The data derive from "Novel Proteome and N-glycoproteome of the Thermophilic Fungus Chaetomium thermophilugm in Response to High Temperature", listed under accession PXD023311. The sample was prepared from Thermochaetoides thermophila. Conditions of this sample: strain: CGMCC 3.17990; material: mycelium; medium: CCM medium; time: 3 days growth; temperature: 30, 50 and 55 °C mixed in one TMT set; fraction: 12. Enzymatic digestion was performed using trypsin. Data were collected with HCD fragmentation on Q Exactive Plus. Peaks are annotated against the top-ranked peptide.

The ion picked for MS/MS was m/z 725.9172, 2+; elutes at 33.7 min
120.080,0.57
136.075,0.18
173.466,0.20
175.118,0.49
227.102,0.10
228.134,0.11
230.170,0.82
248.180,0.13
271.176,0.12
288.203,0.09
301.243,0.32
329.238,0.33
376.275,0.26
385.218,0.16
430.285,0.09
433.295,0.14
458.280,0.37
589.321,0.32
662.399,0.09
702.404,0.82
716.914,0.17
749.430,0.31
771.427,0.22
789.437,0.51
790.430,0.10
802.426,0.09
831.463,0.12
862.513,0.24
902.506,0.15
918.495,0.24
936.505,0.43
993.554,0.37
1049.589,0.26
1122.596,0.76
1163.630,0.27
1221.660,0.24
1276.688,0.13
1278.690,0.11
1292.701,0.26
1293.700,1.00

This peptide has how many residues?
A total of 10 residues.

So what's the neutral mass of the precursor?
1449.820 Da, from (m/z − 1.00728) × 2.

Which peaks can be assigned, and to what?
F immonium 120.08
y1 175.12
int. LN 228.13
tag ion 230.17
y2-NH3 271.18
y2 288.20
a1 301.24
b1 329.24
y3-NH3 385.22
a2 430.29
b2 458.28
b3 589.32
y5 662.40
b4 702.40
parent-H2O++ 716.91
y6 749.43
b5-H2O 771.43
b5 789.44
y7 862.51
b6-H2O 918.50
b6 936.51
y8 993.55
b7 1049.59
y9 1122.60
b8 1163.63

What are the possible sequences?
(tmt)-VEMISFLNLR
How sure: almost certain, 99%
Runners-up: none in contention

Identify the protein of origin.
Exportin-T (CTHT_0070330, G0SHK4, Chaetomium thermophilum), residues 275 to 284.

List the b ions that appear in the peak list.
b1, b2, b3, b4, b5, b6, b7 and b8.

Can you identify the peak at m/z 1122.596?
The ion observed at m/z 1122.596 is y9. It represents the last 9 residues (EMISFLNLR), charge 1+.